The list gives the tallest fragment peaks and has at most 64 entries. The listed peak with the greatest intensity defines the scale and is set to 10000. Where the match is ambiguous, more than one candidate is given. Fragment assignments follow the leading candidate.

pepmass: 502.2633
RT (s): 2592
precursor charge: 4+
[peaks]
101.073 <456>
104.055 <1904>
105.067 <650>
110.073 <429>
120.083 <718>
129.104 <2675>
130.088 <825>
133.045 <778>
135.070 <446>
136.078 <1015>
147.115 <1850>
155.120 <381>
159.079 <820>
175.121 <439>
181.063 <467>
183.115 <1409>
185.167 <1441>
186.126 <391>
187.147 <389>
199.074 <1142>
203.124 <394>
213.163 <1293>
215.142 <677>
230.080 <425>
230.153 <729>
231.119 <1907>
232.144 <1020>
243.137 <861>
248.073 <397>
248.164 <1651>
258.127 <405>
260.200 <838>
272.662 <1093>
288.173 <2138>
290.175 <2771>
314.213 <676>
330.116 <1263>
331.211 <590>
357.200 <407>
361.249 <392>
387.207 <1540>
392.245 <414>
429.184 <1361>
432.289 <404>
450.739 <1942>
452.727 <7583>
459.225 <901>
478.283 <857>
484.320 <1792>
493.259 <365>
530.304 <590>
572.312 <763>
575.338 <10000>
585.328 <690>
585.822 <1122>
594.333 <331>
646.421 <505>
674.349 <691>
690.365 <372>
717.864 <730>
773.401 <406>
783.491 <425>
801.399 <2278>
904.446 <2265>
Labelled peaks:
  147.115 y1 +K
  248.164 y2 +T
  361.249 y3 +I
  432.289 y4 +A
  646.421 y6 +TL
  783.491 y7 +H
  392.245 y7(2+)
  530.304 y9(2+) +FE
  594.333 y10(2+) +Q
  674.349 y11(2+) +C[Carbamidomethyl]
  717.864 y12(2+) +S
  230.153 b2 +TK
  459.225 b5 +DGG
  572.312 b6 +L
  129.104 y1-H2O
  130.088 y1-NH3
  585.328 y10-H2O(2+)
  585.822 y10-NH3(2+)
  101.073 imm Q
  110.073 imm H
  120.083 imm F
  133.045 imm C(cam)
Match: TKDGGLSC[Carbamidomethyl]QFEHTLAITK [possible]; TKDGGISC[Carbamidomethyl]QFEHTLAITK [possible]
The I/L forms fit the peaks equally well.
Observed mass: 2005.024 Da

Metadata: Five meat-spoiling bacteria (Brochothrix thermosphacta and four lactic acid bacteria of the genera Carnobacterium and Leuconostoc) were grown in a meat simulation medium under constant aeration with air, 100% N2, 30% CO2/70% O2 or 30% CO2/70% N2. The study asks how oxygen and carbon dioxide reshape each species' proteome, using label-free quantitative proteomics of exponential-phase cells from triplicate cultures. Experimental condition: material: bacterial cells; medium: meat simulation medium; time: exponential growth phase. Digestion: trypsin. MS instrument: Q Exactive HF-X | fragmentation: HCD.